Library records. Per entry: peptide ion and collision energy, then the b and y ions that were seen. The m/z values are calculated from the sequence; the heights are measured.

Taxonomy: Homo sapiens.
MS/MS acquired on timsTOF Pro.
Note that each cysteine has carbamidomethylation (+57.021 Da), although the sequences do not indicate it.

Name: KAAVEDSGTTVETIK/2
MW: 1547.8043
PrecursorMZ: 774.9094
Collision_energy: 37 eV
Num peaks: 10
260.197 100 y2
370.245 19 b4
490.287 100 y4
499.287 61 b5
614.314 67 b6
791.451 79 y7
935.504 69 y9
1050.531 61 y10
1278.642 97 y12
1349.679 22 y13

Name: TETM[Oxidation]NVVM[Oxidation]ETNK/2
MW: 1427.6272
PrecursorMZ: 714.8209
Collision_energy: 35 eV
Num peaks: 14
231.098 58 b2
261.156 79 y2
332.145 47 b3
362.203 44 y3
479.181 24 b4
593.224 49 b5
638.281 51 y5
692.292 38 b6
737.350 46 y6
836.418 100 y7
938.396 70 b8
950.461 44 y8
1097.497 47 y9
1198.544 27 y10

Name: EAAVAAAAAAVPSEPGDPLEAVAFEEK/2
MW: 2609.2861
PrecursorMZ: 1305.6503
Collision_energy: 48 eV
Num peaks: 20
405.198 25 y3
442.230 71 b5
513.267 7 b6
552.266 23 y4
584.304 45 b7
623.304 35 y5
655.341 85 b8
722.372 43 y6
726.378 85 b9
793.409 15 y7
797.415 100 b10
896.484 72 b11
922.452 30 y8
1080.568 48 b13
1132.589 34 y10
1209.611 15 b14
1304.637 43 y12
1306.664 78 b15
1401.690 26 y13
1478.712 30 b17

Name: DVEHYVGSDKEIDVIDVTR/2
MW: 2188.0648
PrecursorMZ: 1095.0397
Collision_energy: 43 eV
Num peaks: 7
481.204 100 b4
490.262 37 y4
644.267 80 b5
702.414 88 y6
743.336 49 b6
1002.416 69 b9
1187.663 68 y10

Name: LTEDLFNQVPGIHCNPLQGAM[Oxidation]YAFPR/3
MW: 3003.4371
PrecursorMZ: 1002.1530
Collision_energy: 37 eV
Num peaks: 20
215.139 61 b2
272.172 48 y2
459.209 51 b4
490.277 36 y4
572.293 50 b5
633.819 83 y11++
719.361 51 b6
833.404 47 b7
839.385 69 y14++
871.413 28 y7
928.435 31 y8
961.463 50 b8
972.964 100 y17++
1022.498 46 y18++
1060.531 37 b9
1086.527 56 y19++
1143.549 34 y20++
1157.584 37 b10
1258.091 56 b22++
1293.609 53 b23++

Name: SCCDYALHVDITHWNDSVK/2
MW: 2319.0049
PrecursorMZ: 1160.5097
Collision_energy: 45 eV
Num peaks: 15
333.213 62 y3
448.240 100 y4
562.283 45 y5
686.191 29 b5
748.362 14 y6
757.228 9 b6
885.421 19 y7
1007.371 42 b8
1099.553 50 y9
1106.439 43 b9
1214.580 12 y10
1221.466 25 b10
1450.707 45 y12
1563.791 36 y13
1572.657 19 b13